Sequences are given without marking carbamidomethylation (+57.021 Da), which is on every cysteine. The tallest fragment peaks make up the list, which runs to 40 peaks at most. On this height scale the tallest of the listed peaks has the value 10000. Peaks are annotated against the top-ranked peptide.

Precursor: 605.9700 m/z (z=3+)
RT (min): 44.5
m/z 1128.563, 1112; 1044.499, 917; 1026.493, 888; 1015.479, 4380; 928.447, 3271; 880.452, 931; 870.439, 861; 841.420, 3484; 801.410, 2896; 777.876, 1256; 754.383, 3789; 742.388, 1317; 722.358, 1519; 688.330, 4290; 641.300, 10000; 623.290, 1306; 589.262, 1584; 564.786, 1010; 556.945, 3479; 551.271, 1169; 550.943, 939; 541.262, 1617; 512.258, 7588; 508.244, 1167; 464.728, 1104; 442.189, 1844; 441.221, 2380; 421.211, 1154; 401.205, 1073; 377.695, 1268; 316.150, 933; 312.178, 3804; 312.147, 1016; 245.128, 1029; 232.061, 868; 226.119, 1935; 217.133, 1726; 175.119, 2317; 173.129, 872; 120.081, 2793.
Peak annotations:
* 175.119 = y1
* 312.178 = y2
* 441.221 = y3
* 512.258 = y4
* 641.300 = y5
* 754.383 = y6
* 377.695 = y6²⁺
* 841.420 = y7
* 421.211 = y7²⁺
* 928.447 = y8
* 464.728 = y8²⁺
* 1015.479 = y9
* 508.244 = y9²⁺
* 1128.563 = y10
* 564.786 = y10²⁺
* 722.358 = y13²⁺
* 556.945 = y15³⁺
* 245.128 = b2
* 589.262 = b5
* 688.330 = b6
* 801.410 = b7
* 623.290 = y5-H2O
* 312.147 = y5-H2O²⁺
* 777.876 = y14-NH3²⁺
* 870.439 = b8-H2O
* 1044.499 = b10-H2O
* 217.133 = a2
* 226.119 = int. PQ
* 316.150 = int. TDV
* 401.205 = int. SLEA
* 541.262 = int. PQTDV
* 120.081 = imm(F)
Likeliest peptide: FPQTDVLSSSLEAEHR
Reliability: confident, 98%
Molecular formula: C78H122N22O28
Matched intensity: 90%
Protein: Vasculin (GPBP1, Q86WP2)
Protein positions: 372-387
Taxon: Homo sapiens
Measured neutral mass: 1814.888 Da

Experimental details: Organism: Homo sapiens. Fragmentation mode: HCD.